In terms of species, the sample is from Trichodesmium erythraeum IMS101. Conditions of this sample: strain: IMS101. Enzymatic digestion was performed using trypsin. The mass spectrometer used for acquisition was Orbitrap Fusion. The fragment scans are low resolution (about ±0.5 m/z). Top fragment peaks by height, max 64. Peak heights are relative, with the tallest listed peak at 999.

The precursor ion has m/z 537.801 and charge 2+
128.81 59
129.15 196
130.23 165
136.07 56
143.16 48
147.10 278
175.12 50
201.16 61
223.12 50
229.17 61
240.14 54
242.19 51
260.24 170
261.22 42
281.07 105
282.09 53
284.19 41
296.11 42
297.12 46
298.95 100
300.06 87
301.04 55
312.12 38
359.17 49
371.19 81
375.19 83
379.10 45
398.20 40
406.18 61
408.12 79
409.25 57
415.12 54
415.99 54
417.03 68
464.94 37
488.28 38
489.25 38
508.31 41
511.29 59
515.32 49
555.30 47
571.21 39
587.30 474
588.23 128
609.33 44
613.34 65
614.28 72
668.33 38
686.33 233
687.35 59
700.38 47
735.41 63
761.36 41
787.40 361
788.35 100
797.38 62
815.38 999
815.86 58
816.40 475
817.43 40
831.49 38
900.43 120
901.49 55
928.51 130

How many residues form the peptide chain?
It contains 9 residues.

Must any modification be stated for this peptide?
None to report.

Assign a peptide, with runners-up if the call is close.
1. FARPDVEIK, almost certain

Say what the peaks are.
y_1-H2O (129.15); y_1 (147.10); b_2-H2O (201.16); y_2-H2O (242.19); y_2 (260.24); y_3-H2O (371.19); b_3 (375.19); y_4 (488.28); b_5 (587.30); b_5+i (588.23); b_6-H2O (668.33); b_6 (686.33); b_6+i (687.35); y_6 (700.38); a_7 (787.40); b_7-H2O (797.38); b_7 (815.38); b_8 (928.51)